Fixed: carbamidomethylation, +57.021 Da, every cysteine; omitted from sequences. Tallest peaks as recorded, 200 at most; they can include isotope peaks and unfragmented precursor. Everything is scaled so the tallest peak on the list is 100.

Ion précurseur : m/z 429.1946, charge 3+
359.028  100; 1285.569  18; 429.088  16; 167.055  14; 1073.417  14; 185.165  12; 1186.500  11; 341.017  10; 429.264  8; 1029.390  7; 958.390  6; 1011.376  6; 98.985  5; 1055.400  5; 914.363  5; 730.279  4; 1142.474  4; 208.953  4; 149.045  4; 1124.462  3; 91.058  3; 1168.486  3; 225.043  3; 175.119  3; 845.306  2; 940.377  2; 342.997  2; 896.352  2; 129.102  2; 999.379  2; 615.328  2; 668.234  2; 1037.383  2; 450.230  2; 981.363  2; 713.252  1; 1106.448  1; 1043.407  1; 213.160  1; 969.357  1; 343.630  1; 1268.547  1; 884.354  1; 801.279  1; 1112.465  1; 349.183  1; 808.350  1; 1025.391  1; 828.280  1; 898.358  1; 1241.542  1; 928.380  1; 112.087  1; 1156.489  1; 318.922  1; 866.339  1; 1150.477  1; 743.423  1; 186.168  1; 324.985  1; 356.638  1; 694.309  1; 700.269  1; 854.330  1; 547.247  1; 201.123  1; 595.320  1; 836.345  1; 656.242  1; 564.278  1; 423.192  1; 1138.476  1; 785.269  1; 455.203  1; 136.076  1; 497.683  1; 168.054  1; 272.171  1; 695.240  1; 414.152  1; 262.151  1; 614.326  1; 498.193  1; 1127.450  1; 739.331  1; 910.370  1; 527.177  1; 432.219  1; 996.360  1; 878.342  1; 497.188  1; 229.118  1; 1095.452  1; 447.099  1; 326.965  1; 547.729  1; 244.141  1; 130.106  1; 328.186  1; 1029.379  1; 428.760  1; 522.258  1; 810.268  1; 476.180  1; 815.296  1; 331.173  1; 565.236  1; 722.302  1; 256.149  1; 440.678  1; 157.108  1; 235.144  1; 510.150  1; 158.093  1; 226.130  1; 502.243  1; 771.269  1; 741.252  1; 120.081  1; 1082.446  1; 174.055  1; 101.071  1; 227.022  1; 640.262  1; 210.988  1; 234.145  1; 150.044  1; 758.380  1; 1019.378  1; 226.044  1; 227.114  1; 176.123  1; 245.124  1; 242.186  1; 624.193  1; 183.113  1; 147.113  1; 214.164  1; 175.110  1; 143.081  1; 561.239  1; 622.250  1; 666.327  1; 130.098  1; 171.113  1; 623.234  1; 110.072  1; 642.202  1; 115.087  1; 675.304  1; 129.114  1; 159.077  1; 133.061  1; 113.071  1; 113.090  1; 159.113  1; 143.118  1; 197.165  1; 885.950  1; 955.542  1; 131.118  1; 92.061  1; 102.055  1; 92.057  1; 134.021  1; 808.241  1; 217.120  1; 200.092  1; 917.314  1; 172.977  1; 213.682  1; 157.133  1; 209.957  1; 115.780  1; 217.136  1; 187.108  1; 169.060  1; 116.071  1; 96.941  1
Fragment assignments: 101.071 = imm. Q, 112.087 = imm. R-NH3, 113.090 = imm. R-NH3 iso1, 129.114 = imm. R, 157.108 = y1-H2O, 158.093 = y1-NH3, 175.119 = y1, 176.123 = y1 iso1, 185.165 = a2, 186.168 = a2 iso1, 213.160 = b2, 214.164 = b2 iso1, 244.141 = y2-H2O, 245.124 = y2-NH3, 262.151 = y2, 328.186 = b3, 331.173 = y3-H2O, 349.183 = y3, 414.152 = y7-H2O(2+), 423.192 = p-H2O(3+), 432.219 = y4-H2O, 450.230 = y4, 510.150 = DLD(ca)Q internal, 547.247 = y5-NH3, 564.278 = y5, 675.304 = y6-NH3, 694.309 = a6, 722.302 = b6, 808.350 = a7, 828.280 = y7-NH3, 836.345 = b7, 845.306 = y7, 940.377 = y8-H2O, 958.390 = y8, 1055.400 = y9-H2O, 1073.417 = y9, 1168.486 = y10-H2O, 1186.500 = y10, 1285.569 = p
Peptide: VIDLDQNTSSR and a calcium ion in place of two protons (+37.947 Da), position not fixed by the fragments
Est. probability: 0.90
Measured neutral mass: 1284.562 Da

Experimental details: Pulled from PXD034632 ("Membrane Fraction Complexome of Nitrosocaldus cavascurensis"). Source species: Candidatus Nitrosocaldus cavascurensis. Recorded for this sample: material: cell membrane fraction; medium: freshwater medium with 1 mM ammonium chloride and 1 mM pyruvate; setting: bioreactor batch culture at 68 °C, pH 7.0; extract: n-dodecyl-beta-D-maltoside solubilized membrane proteins, blue-native PAGE gel bands. Proteolytic enzyme: trypsin. Spectra from Q Exactive HF. The peak lists were processed by MaxQuant, which moves fragments of known charge to their 1+ m/z.